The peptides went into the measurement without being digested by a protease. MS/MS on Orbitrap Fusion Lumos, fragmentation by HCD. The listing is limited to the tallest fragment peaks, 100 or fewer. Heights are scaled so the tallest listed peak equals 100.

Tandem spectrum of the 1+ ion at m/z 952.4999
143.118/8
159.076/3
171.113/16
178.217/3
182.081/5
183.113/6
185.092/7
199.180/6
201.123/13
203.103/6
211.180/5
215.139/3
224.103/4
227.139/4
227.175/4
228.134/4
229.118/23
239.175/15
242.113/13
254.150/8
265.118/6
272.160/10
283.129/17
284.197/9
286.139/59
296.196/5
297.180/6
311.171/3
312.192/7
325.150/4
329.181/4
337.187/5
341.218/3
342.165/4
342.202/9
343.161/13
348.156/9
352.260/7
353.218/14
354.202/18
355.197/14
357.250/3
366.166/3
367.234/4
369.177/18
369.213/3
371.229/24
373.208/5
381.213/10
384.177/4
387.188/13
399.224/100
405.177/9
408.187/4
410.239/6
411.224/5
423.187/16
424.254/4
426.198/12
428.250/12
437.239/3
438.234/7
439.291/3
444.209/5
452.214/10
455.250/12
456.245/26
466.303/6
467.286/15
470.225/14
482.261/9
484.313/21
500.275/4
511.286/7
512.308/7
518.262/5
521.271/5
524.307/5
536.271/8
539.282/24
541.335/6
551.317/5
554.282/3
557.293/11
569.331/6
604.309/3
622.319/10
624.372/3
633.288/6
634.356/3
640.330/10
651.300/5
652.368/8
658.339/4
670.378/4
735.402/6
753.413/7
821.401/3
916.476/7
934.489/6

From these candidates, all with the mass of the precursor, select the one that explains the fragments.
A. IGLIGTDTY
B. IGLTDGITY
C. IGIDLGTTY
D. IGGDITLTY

Candidate C. Matched b and y ions per candidate: 5 for A, 7 for B, 10 for C and 8 for D.

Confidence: very high, 99%
Peak assignments:
| m/z | ion |
|---|---|
| 182.08 | y1 |
| 283.13 | y2 |
| 384.18 | y3 |
| 554.28 | y5 |
| 171.11 | b2 |
| 284.20 | b3 |
| 399.22 | b4 |
| 512.31 | b5 |
| 569.33 | b6 |
| 670.38 | b7 |
| 265.12 | y2-H2O |
| 366.17 | y3-H2O |
| 423.19 | y4-H2O |
| 536.27 | y5-H2O |
| 651.30 | y6-H2O |
| 821.40 | y8-H2O |
| 381.21 | b4-H2O |
| 551.32 | b6-H2O |
| 652.37 | b7-H2O |
| 753.41 | b8-H2O |
| 143.12 | a2 |
| 371.23 | a4 |
| 484.31 | a5 |
| 541.34 | a6 |
| 934.49 | prec-H2O |
| 254.15 | internal-LGT-H2O |
| 272.16 | internal-LGT |
| 286.14 | internal-GID |
| 342.20 | internal-IDL |
| 373.21 | internal-LGTT |
| 387.19 | internal-DLGT |